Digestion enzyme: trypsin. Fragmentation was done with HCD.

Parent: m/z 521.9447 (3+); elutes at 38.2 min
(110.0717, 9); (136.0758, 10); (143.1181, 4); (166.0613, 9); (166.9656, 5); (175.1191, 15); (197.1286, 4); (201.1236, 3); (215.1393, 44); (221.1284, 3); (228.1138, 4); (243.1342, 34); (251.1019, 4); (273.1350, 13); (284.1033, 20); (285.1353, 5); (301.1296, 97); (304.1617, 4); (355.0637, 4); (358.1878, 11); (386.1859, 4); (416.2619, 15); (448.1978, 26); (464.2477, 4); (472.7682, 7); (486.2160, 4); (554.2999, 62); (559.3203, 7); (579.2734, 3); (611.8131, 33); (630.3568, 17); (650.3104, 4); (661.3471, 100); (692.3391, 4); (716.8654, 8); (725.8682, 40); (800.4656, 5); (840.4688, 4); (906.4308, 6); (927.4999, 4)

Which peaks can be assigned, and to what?
175.1191	y1
416.2619	y3
472.7682	y8²⁺
554.2999	y9²⁺
611.8131	y10²⁺
661.3471	y11²⁺
725.8682	y12²⁺
243.1342	b2
840.4688	y7-NH3
927.4999	y8-NH3
716.8654	y12-H2O²⁺
215.1393	a2
201.1236	internal SI
251.1019	internal YS
136.0758	immonium Y

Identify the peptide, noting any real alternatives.
LEVDYSIGRDIQR [99%]

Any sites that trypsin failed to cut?
1 altogether: after R9.

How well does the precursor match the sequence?
Calc. m/z 521.9424, error +4.5 ppm.